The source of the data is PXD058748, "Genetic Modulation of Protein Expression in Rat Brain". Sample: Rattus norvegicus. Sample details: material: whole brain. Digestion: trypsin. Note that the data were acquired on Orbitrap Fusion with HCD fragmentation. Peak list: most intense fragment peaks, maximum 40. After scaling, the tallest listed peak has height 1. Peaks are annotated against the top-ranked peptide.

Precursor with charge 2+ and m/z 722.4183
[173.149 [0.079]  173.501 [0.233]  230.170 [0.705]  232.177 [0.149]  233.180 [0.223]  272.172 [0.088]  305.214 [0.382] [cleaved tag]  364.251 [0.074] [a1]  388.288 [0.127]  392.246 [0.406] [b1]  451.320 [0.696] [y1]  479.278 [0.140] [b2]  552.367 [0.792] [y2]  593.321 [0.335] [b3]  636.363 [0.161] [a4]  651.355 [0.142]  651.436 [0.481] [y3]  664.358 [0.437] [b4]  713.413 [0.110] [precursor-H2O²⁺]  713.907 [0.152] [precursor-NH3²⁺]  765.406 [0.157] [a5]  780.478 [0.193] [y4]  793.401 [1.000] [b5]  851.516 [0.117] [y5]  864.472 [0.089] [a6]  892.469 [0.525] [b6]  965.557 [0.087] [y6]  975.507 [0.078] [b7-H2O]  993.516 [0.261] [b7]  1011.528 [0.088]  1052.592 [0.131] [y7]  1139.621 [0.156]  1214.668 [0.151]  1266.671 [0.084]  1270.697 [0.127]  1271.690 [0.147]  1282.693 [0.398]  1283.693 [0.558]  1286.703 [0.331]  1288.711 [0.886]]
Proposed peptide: [+304.2071]-SSNAEVTK[+304.2071]
Certainty: very strong, 99%
Modifications: a TMTpro tag on the N-terminus and a TMTpro tag on K8
Calculated monoisotopic mass: 1442.8226 Da
Error: -0.4 ppm
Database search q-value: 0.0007
Species: Rattus norvegicus
Precursor neutral mass: 1442.822 Da